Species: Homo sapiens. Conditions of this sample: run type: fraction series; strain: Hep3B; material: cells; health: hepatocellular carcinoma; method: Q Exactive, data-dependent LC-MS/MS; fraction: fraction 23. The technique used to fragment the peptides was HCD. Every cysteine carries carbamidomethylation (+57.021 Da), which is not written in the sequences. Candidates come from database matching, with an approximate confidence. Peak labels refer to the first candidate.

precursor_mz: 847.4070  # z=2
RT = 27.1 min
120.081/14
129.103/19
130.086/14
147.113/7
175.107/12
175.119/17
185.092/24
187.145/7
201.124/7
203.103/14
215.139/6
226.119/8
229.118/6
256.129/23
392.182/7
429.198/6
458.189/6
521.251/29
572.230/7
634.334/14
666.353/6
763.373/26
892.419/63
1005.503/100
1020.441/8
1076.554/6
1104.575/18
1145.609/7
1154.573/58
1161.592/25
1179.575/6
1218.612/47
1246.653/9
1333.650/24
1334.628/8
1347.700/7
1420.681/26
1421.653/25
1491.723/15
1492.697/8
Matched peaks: y1+ +R 175.119; y4+ +SCV 521.251; y5+ +L 634.334; y6+ +E 763.373; y7+ +E 892.419; y8+ +I 1005.503; y9+ +V 1104.575; y10+ +G 1161.592; y11+ +G 1218.612; y12+ +N[Deamidated] 1333.650; y13+ +S 1420.681; y14+ +A 1491.723; b2+ +TT 203.103; b2-H2O+ 185.092; b3-H2O+ 256.129; b5-H2O+ 458.189; b7-H2O+ 572.230; a2+ 175.107; int. LS 201.124
Plausible peptides:
1. TTASN[Deamidated]GGVIEELSCVR	99%
PTMs: deamidation on N5 | Elemental formula: C68H116N20O28S | Monoisotopic mass: 1692.7989 Da | Precursor error: +0.3 ppm | Share of listed intensity explained: 67% | Cleavages seen: 12 of 15 | From protein: Transcription termination factor 4, mitochondrial (MTERF4, Q7Z6M4) | Species: Homo sapiens | Neutral mass: 1692.799 Da